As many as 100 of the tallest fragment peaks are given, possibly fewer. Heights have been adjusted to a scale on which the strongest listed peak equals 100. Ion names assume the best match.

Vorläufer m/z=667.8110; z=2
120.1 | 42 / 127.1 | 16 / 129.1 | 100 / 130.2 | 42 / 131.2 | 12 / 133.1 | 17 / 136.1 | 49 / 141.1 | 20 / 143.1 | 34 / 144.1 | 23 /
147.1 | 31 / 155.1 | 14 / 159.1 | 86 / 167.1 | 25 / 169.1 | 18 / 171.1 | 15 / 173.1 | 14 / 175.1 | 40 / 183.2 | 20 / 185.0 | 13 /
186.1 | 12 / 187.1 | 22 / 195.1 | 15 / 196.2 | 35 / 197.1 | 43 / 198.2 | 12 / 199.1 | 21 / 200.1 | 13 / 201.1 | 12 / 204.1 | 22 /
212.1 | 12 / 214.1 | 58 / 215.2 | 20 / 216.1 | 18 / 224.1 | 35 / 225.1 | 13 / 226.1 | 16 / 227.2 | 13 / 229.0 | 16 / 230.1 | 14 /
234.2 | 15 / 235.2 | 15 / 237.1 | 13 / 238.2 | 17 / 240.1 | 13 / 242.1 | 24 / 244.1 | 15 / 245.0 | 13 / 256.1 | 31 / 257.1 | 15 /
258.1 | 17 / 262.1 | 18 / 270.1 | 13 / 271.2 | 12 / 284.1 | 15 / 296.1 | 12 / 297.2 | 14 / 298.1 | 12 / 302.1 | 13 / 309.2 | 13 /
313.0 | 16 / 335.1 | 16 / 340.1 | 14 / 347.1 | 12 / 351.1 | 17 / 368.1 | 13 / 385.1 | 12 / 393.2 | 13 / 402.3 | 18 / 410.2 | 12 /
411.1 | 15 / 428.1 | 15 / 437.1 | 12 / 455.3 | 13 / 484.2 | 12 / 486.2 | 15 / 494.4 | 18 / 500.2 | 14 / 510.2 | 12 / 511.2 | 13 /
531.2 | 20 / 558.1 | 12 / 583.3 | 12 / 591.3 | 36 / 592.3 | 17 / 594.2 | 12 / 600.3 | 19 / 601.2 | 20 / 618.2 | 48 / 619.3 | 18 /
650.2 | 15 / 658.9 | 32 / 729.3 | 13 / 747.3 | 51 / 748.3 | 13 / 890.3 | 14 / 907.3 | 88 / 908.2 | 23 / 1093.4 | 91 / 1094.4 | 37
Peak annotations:
175.1,y1 +R
402.3,y3 +NL
531.2,y4 +E
618.2,y5 +S
747.3,y6 +E
907.3,y7 +C(cam)
1093.4,y8 +W
242.1,b2 +QL
428.1,b3 +W
270.1,y2-H2O
385.1,y3-NH3
600.3,y5-H2O
729.3,y6-H2O
890.3,y7-NH3
224.1,b2-H2O
410.2,b3-H2O
411.1,b3-NH3
214.1,a2
658.9,parent-H2O 2+
159.1,immonium W
619.3,y5 isotope
748.3,y6 isotope
908.2,y7 isotope
1094.4,y8 isotope
ID: QLWC(cam)ESENLR
ID confidence: 99%
Not ruled out: none in contention
Calculated mass: 1333.6085 Da
Intensity explained: 36%
Neutral mass: 1333.607 Da
Stretches of unproven order: Q1-L2, N8-L9

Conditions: Taxon: Plasmodium berghei anka. Experimental condition: strain: ANKA; extract: anti-HA co-immunoprecipitation. Fragments were measured at unit resolution, so match them within 0.5 m/z.